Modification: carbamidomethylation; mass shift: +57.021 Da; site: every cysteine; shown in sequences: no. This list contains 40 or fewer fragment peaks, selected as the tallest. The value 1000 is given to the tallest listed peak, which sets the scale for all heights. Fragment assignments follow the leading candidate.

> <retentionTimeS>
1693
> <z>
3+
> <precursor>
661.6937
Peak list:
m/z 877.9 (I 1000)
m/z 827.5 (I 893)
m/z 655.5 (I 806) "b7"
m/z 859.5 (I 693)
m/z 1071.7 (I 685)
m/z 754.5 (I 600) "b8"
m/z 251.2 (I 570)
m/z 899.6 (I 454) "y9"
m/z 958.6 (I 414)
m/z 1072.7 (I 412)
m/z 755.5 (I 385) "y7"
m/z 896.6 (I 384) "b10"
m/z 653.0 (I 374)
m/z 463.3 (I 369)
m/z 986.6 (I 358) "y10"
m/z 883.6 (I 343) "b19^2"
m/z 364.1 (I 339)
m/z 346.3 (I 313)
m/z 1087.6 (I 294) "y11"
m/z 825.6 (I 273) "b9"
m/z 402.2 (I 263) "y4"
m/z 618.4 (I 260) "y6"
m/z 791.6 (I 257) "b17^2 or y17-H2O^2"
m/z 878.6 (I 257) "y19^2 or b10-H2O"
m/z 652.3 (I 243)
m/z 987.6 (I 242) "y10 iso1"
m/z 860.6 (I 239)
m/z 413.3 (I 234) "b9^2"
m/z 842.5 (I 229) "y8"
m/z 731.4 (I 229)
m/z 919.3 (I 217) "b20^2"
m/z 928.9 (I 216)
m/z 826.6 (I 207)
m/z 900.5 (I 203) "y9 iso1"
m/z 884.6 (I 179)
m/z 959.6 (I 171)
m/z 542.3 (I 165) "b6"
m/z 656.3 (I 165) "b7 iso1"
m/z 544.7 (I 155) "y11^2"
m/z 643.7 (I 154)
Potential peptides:
  RAGVTGIVAATSGSHTDALAK [0.99]
Modifications: none | Elemental formula: C83H143N27O29 | Calculated monoisotopic mass: 1982.0545 Da | Bonds covered: 13 of 20 | Observed mass: 1982.059 Da | Order taken from the database: R1-G6, T16-D17, A18-L19

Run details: The sample was taken from Cutibacterium granulosum DSM 20700. Digestion enzyme: trypsin. Peptides were fragmented with CID and the spectra were recorded on Orbitrap Fusion Lumos. Fragment m/z values are accurate only to about 0.5.